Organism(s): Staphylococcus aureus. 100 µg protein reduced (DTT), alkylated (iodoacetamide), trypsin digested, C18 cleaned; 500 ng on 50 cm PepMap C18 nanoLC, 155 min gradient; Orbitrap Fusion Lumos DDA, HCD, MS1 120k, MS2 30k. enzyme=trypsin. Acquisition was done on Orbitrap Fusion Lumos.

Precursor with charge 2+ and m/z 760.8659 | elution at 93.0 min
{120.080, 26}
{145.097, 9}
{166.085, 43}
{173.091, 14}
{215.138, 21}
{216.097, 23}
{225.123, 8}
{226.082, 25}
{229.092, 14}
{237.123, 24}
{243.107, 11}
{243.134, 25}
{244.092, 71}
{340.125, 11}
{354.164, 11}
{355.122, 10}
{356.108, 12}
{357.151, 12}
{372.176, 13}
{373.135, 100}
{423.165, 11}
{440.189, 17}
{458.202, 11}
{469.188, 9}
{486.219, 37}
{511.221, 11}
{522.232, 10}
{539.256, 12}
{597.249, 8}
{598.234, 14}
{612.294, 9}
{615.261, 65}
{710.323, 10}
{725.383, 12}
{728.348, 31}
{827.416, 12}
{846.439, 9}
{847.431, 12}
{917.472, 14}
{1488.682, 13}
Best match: NEELEIVNNQTAF
How sure: confident
Lower-ranked matches: -
Calculated monoisotopic mass: 1519.7155 Da
Mass error: +1.2 ppm
Intensity explained: 82%
Bonds covered: 8 of 12
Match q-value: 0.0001
From protein: Phosphoribosylformylglycinamidine synthase subunit PurQ (purQ, P65904)
Taxon: Staphylococcus aureus
Identified fragments:
{120.080, 26} imm(F)
{145.097, 9} int. TA-CO
{166.085, 43} y1
{173.091, 14} int. TA
{215.138, 21} int. EL-CO
{216.097, 23} a2
{225.123, 8} int. EL-H2O
{226.082, 25} b2-H2O
{229.092, 14} int. NN
{237.123, 24} y2
{243.107, 11} int. NQ
{243.134, 25} int. EL
{244.092, 71} b2
{340.125, 11} ?
{354.164, 11} int. EEL-H2O
{355.122, 10} b3-H2O
{356.108, 12} b3-NH3
{357.151, 12} int. NNQ
{372.176, 13} int. EEL
{373.135, 100} b3
{423.165, 11} ?
{440.189, 17} ?
{458.202, 11} int. NNQT
{469.188, 9} b4-NH3
{486.219, 37} b4
{511.221, 11} ?
{522.232, 10} ?
{539.256, 12} ?
{597.249, 8} b5-H2O
{598.234, 14} b5-NH3
{612.294, 9} ?
{615.261, 65} b5
{710.323, 10} ?
{725.383, 12} ?
{728.348, 31} b6
{827.416, 12} b7
{846.439, 9} ?
{847.431, 12} ?
{917.472, 14} ?
{1488.682, 13} ?